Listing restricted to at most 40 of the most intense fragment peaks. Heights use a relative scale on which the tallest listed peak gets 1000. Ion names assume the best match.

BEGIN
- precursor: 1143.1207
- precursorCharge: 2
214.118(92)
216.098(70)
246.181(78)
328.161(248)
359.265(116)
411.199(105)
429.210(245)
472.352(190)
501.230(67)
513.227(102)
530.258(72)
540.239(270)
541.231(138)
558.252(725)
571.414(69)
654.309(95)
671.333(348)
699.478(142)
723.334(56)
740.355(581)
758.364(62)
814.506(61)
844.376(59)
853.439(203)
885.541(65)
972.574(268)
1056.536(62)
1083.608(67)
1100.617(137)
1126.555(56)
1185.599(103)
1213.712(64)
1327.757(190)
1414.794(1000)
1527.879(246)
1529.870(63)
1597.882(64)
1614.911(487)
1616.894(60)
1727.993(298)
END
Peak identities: 214.118 -> b2, 216.098 -> NT internal, 246.181 -> y2, 328.161 -> b3, 359.265 -> y3, 411.199 -> b4-18, 429.210 -> b4, 472.352 -> y4, 530.258 -> a5, 540.239 -> b5-18, 541.231 -> b5-17, 558.252 -> b5, 571.414 -> y5, 654.309 -> b6-17, 671.333 -> b6, 699.478 -> y6, 740.355 -> b7-18, 758.364 -> b7, 814.506 -> y7, 853.439 -> b8-18, 885.541 -> y8, 972.574 -> y9, 1083.608 -> y10-17, 1100.617 -> y10, 1185.599 -> b11, 1213.712 -> y11, 1327.757 -> y12, 1414.794 -> y13, 1527.879 -> y14, 1597.882 -> y15-17, 1614.911 -> y15, 1727.993 -> y16
Possible sequences:
1. [+57.0215]-VGNTELSISNLQSADQVLLVK: 0.70

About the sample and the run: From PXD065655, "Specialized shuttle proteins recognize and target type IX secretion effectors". The specimen is from Flavobacterium johnsoniae. Conditions of this sample: strain: CJ1827 (streptomycin-resistant derivative of ATCC 17061); material: cell lysate; medium: Casitone Yeast Extract (CYE); extract: anti-GFP co-immunoprecipitation after DSSO cross-linking. Cleavage enzyme: trypsin. Tandem mass spectra were obtained on Q Exactive Plus. Where isotope peaks gave a fragment's charge, it was converted to its singly charged m/z.